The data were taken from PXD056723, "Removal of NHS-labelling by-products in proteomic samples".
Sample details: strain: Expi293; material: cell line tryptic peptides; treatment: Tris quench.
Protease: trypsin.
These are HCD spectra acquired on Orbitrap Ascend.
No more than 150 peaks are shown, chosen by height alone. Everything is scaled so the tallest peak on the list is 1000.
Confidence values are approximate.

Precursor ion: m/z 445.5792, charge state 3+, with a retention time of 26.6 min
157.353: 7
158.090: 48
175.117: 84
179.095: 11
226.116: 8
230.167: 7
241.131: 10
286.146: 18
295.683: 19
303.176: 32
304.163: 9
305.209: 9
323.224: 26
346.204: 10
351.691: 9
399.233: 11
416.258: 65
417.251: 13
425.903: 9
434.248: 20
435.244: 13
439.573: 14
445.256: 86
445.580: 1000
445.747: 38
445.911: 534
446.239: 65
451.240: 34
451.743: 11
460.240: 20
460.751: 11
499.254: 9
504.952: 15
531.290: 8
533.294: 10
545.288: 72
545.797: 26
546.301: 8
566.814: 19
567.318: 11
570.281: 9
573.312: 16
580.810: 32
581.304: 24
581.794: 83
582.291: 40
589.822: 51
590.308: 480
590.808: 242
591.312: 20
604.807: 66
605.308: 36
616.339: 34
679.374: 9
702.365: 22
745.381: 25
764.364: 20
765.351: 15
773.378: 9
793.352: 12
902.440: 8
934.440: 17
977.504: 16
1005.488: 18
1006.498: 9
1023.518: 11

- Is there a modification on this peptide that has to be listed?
  Yes. Modification list: a TMTpro tag on the N-terminus.

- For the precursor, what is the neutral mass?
  Mass (neutral) 1333.716 Da, computed as (m/z − 1.00728) × 3.

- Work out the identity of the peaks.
  175.12 y1; 303.18 y3; 416.26 y4; 616.34 y6; 745.38 y7; 451.24 y8++; 434.25 b1; 295.68 b2++; 460.24 b5++; 545.29 b7++; 580.81 b8++; 158.09 y1-NH3; 286.15 y3-NH3; 399.23 y4-NH3; 702.37 b3-NH3; 351.69 b3-NH3++; 902.44 b5-NH3; 439.57 p-H2O+++; 445.58 p+++; 445.91 p+++ 13C; 451.74 y8++ 13C

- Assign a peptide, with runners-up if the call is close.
  (tmtpro)-EREAELGAR, very high, 99%

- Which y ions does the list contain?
  y1, y3, y4, y6, y7 and y8.